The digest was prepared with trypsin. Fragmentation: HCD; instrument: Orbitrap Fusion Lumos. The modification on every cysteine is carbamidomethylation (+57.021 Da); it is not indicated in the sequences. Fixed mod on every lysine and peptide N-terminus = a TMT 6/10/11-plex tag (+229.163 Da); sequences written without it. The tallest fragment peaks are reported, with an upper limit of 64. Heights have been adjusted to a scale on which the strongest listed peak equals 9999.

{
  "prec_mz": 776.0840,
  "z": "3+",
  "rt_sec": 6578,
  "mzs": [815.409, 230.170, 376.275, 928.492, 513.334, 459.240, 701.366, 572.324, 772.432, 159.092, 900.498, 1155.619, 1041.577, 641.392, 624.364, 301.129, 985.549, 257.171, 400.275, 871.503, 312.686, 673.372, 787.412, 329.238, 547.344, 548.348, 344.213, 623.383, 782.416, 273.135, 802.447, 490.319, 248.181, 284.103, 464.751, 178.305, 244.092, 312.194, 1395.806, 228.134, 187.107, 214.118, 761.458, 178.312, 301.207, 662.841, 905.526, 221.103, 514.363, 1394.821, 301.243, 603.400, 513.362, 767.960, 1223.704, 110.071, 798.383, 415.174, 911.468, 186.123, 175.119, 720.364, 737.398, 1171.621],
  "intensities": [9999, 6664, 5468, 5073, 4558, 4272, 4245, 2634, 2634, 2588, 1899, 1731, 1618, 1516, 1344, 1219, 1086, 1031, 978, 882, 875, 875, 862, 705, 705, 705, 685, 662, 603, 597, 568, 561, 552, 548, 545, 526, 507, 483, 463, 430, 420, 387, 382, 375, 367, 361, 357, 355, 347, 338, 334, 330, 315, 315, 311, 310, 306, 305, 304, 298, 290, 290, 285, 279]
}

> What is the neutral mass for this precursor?
First m/z − 1.00728, then × 3: 2325.230 Da.

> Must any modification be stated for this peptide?
Negative.

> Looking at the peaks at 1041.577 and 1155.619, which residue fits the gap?
Measured gap 114.042 versus residue mass 114.043: a match to asparagine (N).

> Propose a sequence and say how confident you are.
NDIENILNWNVMQHK 99%

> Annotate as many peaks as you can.
815.409 [b5]; 230.170 [intact tag]; 376.275 [y1]; 928.492 [b6]; 513.334 [y2]; 459.240 [b2]; 701.366 [b4]; 572.324 [b3]; 772.432 [y4]; 159.092 [imm. W]; 900.498 [a6]; 1155.619 [b8]; 1041.577 [b7]; 641.392 [y3]; 624.364 [y3-NH3]; 301.129 [NW internal]; 985.549 [y6]; 257.171 [y2²⁺]; 871.503 [y5]; 312.686 [y3-NH3²⁺]; 673.372 [a4]; 787.412 [a5]; 344.213 [b1]; 623.383 [y3-H2O]; 273.135 [NW-CO internal]; 244.092 [EN internal]; 228.134 [NI internal]; 214.118 [NV internal]; 110.071 [imm. H]; 798.383 [b5-NH3]; 415.174 [NWN internal]; 911.468 [b6-NH3]; 186.123 [NV-CO internal]; 1171.621 [y7]

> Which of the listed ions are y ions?
y1, y2, y3, y4, y5, y6 and y7.